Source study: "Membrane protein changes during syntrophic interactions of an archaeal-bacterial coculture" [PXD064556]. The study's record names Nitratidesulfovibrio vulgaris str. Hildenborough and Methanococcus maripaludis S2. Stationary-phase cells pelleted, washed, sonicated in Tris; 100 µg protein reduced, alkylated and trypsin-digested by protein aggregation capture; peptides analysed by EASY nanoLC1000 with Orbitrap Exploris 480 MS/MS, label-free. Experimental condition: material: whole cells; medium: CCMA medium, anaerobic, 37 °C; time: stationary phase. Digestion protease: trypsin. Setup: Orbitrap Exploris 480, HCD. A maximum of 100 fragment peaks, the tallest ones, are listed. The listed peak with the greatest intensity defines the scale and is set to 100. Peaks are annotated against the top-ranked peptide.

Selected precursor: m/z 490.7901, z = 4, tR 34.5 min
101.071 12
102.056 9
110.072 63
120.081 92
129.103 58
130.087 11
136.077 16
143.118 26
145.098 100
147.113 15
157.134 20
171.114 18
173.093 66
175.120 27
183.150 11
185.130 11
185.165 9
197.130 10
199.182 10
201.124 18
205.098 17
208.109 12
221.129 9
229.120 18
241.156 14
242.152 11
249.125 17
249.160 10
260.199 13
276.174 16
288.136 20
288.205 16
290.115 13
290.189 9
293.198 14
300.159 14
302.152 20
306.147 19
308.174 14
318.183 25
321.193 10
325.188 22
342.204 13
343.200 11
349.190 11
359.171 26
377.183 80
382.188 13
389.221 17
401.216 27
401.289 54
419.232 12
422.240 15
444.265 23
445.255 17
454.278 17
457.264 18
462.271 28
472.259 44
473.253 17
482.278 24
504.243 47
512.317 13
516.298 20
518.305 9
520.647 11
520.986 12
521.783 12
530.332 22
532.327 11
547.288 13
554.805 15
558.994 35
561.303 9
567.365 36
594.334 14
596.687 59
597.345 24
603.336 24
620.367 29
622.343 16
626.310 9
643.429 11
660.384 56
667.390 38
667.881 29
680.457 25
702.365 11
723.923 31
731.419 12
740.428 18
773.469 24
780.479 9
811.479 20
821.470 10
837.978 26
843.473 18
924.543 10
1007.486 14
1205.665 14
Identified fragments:
ion	m/z
Imm-E	102.06
Imm-H	110.07
y1-H2O	129.10
y1-NH3	130.09
a2	145.10
y1	147.11
b2	173.09
y2	260.20
int ALD	300.16
int GHI	308.17
int LDI	342.20
y12³⁺	445.26
y4	454.28
y14³⁺	520.65
y14³⁺ M+1	520.99
y15³⁺	558.99
y5	567.37
y11-H2O²⁺	594.33
y16³⁺	596.69
y11²⁺	603.34
y17³⁺	620.37
y12²⁺	667.39
y6	680.46
y13²⁺	723.92
y14²⁺	780.48
y15²⁺	837.98
y11	1205.67
Ranking:
1. TALDIIKTETGHIIGHIK: 85%
2. TALDIIKTETGHILGHIK: 15%
These differ only by I and L, which have the same mass.
Share of listed intensity explained: 35% | Bond coverage: 12 of 17 | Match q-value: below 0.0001 | Source protein: Molybdenum cofactor biosynthesis protein (moaB, Q6LX67) | Species: Methanococcus maripaludis | Neutral mass: 1959.131 Da